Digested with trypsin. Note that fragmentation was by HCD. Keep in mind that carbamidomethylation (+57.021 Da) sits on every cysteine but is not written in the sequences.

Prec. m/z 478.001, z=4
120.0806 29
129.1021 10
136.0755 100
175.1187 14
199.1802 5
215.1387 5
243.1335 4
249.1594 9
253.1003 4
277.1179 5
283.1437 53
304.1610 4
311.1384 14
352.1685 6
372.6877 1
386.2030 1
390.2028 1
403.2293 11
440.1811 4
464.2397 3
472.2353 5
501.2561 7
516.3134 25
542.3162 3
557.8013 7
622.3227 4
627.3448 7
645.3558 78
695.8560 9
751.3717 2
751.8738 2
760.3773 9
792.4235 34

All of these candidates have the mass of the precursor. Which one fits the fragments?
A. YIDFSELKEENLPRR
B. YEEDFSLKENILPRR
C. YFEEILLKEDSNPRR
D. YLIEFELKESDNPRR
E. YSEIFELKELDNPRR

Chosen: D (YLIEFELKESDNPRR). b and y ions matched to peaks: 1 for A, 1 for B, 7 for C, 9 for D and 2 for E.

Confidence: very high, 99%
Assignments:
120.0806 → imm F
136.0755 → imm Y
175.1187 → y1
215.1387 → int. IE-CO
243.1335 → int. IE
249.1594 → a2
277.1179 → int. EF
372.6877 → y6 2+
390.2028 → int. IEF
464.2397 → y11 3+
501.2561 → y8 2+
542.3162 → y4
557.8013 → y9 2+
622.3227 → y10 2+
695.8560 → y11 2+
751.3717 → y12-H2O 2+
751.8738 → y12-H2O 2+ M+1
760.3773 → y12 2+